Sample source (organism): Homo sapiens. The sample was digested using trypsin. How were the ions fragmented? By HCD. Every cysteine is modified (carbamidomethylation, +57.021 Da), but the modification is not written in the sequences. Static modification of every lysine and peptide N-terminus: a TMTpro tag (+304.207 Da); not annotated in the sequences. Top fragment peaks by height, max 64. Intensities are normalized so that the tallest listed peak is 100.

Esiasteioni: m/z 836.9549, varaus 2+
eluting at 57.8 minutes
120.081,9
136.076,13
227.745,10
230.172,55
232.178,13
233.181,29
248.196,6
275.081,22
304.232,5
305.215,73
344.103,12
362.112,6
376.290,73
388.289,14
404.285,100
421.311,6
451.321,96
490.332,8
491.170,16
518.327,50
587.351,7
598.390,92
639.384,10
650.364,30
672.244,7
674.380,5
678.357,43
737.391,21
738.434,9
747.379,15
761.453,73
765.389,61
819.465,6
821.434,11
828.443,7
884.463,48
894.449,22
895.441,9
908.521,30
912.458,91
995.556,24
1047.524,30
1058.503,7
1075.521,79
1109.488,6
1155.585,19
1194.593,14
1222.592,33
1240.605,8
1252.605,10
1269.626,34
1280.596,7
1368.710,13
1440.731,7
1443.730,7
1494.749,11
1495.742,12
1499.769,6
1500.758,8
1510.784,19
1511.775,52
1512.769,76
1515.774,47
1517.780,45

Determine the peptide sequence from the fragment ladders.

Precursor: m/z 836.9549; charge: 2+; neutral mass: 1671.895 Da.

The y series is read from the C-terminus and starts from water plus a proton (19.018):
y1 451.321: +432.303 = K(+304.21)
y2 598.390: +147.069 = F
y3 761.453: +163.063 = Y
y4 908.521: +147.068 = F
y5 995.556: +87.035 = S
y6 1155.585: +160.029 = C(+57.02)
y7 1269.626: +114.041 = N
Last y ion to MH+: 403.28 = V with the terminal +304.21

b-ion ladder, read starting at the N-terminus, from a single proton (1.007):
b1 404.285: +403.278 = V with the terminal +304.21
b2 518.327: +114.042 = N
b3 678.357: +160.030 = C(+57.02)
b4 765.389: +87.032 = S
b5 912.458: +147.069 = F
b6 1075.521: +163.063 = Y
b7 1222.592: +147.071 = F
Between the last b ion and the whole peptide (MH+ - H2O): 432.30 = K(+304.21)

Matched peptide: VNCSFYFK. Calculated mass: 1671.894 Da.

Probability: 99%
Fragment assignments:
m/z 120.08: imm. F
m/z 136.08: imm. Y
m/z 275.08: int(NC)
m/z 305.22: cleaved tag
m/z 344.10: int(NCS-H2O)
m/z 362.11: int(NCS)
m/z 376.29: a1
m/z 404.29: b1
m/z 451.32: y1
m/z 490.33: a2
m/z 518.33: b2
m/z 598.39: y2
m/z 650.36: a3
m/z 678.36: b3
m/z 737.39: a4
m/z 747.38: b4-H2O
m/z 761.45: y3
m/z 765.39: b4
m/z 828.44: prec-NH3++
m/z 884.46: a5
m/z 894.45: b5-H2O
m/z 908.52: y4
m/z 912.46: b5
m/z 995.56: y5
m/z 1047.52: a6
m/z 1058.50: b6-NH3
m/z 1075.52: b6
m/z 1155.59: y6
m/z 1194.59: a7
m/z 1222.59: b7
m/z 1252.61: y7-NH3
m/z 1269.63: y7